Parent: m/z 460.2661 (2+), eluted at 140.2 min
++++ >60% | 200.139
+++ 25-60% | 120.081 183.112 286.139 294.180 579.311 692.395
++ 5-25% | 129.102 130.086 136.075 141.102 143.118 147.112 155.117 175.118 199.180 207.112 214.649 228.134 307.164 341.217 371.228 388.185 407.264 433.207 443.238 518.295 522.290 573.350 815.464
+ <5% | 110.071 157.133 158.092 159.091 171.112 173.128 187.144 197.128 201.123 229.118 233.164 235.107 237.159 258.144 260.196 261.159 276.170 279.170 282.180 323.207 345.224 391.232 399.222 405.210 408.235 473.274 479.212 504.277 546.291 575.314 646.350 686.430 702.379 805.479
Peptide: NILGDLFK
Probability: 0.50
Next best: NLLGDLFK [0.50]
Observed mass: 918.518 Da
Identified fragments (top candidate): [(120.08, "immonium F"), (129.10, "y1-H2O"), (130.09, "y1-NH3"), (143.12, "internal LG-CO"), (147.11, "y1"), (171.11, "internal LG"), (200.14, "a2"), (201.12, "internal DL-CO"), (228.13, "b2"), (229.12, "internal DL"), (233.16, "internal LF-CO"), (261.16, "internal LF"), (276.17, "y2-H2O"), (286.14, "internal LGD"), (294.18, "y2"), (323.21, "b3-H2O"), (341.22, "b3"), (399.22, "internal ILGD"), (407.26, "y3"), (433.21, "internal GDLF"), (504.28, "y4-H2O"), (522.29, "y4"), (579.31, "y5"), (692.40, "y6"), (805.48, "y7")]

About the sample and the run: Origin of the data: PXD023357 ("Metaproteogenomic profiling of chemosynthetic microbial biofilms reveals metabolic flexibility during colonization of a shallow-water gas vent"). Sample details: organism: microbial mat metagenome (Epsilon- and Gammaproteobacteria); material: filamentous microbial biofilm; setting: shallow-water marine gas vent, about 3 m depth; extract: total protein, Laemmli buffer and urea, in-gel trypsin digest; method: label-free nanoLC-MS/MS, C18, Q Exactive HF, data-dependent acquisition. Digestion was done with trypsin.